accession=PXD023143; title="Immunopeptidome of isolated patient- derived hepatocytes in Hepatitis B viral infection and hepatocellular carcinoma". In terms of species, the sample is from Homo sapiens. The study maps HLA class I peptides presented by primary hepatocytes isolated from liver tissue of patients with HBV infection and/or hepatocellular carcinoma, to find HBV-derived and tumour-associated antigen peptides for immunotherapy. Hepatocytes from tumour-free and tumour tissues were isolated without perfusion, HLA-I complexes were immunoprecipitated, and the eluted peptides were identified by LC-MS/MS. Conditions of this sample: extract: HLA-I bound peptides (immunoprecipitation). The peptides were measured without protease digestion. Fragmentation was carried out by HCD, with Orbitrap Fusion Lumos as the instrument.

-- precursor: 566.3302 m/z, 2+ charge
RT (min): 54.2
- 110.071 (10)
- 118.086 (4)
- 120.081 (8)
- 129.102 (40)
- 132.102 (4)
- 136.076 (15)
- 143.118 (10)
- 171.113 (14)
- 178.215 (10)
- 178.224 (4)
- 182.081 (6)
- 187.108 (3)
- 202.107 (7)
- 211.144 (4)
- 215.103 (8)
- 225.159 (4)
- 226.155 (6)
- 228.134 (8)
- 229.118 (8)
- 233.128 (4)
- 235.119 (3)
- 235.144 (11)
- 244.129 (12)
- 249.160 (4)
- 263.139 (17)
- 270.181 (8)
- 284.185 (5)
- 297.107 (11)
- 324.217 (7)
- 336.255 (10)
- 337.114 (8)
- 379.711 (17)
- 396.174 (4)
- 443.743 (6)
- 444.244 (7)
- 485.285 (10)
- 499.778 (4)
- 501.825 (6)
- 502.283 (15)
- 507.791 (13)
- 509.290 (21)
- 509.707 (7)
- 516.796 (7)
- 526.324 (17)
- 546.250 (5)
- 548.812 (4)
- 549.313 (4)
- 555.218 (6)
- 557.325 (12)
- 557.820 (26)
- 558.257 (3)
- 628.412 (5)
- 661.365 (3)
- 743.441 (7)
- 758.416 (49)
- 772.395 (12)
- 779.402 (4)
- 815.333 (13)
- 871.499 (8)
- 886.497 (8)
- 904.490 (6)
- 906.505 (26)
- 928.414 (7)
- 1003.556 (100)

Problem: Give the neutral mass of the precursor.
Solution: 1130.646 Da, where the mass equals 2 times (m/z − 1.00728).

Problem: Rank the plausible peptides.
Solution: KPYDRLLQV [99%]

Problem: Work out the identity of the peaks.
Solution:
y8 1003.56
internal PYDRLL 758.42
precursor-NH3(2+) 557.82
y7 906.51
y8(2+) 502.28
Imm-Y 136.08
b8(2+) 507.79
precursor-H2O(2+) 557.33
y2-H2O 228.13
y2-NH3 229.12
y6 743.44
b2 226.16
y5 628.41
y1 118.09

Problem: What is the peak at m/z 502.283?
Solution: The identity of the m/z 502.283 peak is y8(2+): the last 8 residues (PYDRLLQV), charge 2+.